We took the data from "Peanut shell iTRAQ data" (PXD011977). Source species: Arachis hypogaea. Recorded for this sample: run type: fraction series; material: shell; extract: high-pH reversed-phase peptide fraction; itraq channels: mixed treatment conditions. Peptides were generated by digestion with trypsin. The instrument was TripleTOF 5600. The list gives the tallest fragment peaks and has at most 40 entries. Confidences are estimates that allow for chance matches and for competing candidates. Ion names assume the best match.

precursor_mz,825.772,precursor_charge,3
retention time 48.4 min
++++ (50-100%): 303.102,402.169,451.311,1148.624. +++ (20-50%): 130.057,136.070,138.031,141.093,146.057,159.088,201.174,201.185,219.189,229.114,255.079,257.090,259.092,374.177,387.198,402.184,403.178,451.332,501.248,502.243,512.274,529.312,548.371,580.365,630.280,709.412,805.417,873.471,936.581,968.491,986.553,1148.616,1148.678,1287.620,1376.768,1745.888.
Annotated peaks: {"y1+": 451.311, "y2+": 580.365, "y3+": 709.412, "y7+": 1148.616, "b2+": 303.102, "b3+": 402.169, "b5+": 630.280, "a3+": 374.177, "internal PSVLD": 512.274}
Assignment: (ac)-MEVVEVSPSVLDPNLDEEK(itraq8), probability 90%
Mods: acetylation on the N-terminus and an iTRAQ 8-plex tag on K19
Elemental formula: C100[13C]7H175N24[15N]O39S
Bonds covered: 7 of 18
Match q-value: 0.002
Measured neutral mass: 2474.294 Da
Residues whose order the peaks leave open: M1-E2, V4-E5, V6-D12, P13-D16